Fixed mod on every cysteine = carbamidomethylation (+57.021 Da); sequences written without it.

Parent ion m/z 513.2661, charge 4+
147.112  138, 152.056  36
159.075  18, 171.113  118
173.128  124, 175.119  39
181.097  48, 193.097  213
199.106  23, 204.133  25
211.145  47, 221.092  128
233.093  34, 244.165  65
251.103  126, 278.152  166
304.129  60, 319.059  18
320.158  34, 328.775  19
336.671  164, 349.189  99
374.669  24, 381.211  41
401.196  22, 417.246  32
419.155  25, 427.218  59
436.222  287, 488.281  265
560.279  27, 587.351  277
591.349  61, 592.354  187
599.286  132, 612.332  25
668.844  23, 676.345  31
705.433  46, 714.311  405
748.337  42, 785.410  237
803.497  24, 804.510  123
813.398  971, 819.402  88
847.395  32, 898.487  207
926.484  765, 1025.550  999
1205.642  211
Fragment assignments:
147.11  y_1 +K
278.15  y_2 +M
349.19  y_3 +A
436.22  y_4 +S
599.29  y_5 +Y
714.31  y_6 +D
676.35  b_5
813.40  b_6 +H
926.48  b_7 +L
1025.55  b_8 +V
612.33  b_10²⁺ +PT
1205.64  b_10-H2O
898.49  a_7
159.08  int. SA
171.11  int. PT-CO
181.10  int. PT-H2O
199.11  int. PT
233.09  int. YS-H2O
251.10  int. YS
427.22  int. PTID
Assignment: ERIYNHLVPTIDYSAMK (99%)
Formula: C92H144N24O27S; Precursor error: -0.0 ppm; Backbone bonds with an ion: 11 of 16; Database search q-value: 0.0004; Protein match: Trifunctional enzyme subunit alpha, mitochondrial (ech-1.2, Q9GYT0); Position in protein: 440-456; Organism: Caenorhabditis elegans; Observed mass: 2049.035 Da; Order not fixed by the main ion series: E1-N5, P9-T10

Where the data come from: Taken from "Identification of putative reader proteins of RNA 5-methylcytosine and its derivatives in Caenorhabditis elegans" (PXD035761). Species of origin: Caenorhabditis elegans. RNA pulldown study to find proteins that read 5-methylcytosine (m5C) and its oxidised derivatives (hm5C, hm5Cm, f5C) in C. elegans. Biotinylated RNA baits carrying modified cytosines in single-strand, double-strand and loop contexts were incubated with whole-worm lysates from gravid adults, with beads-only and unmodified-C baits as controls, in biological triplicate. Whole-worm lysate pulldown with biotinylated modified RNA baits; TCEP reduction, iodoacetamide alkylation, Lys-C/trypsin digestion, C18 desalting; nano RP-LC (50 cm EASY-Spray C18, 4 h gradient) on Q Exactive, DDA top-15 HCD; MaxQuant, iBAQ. Recorded for this sample: material: whole worm lysate, RNA bait pulldown; time: gravid adult; medium: NGM plates with E. coli HB101. The digestion used trypsin. The data come from Q Exactive. Peaks come from MaxQuant's processed lists, in which most multiply charged fragments are given as 1+.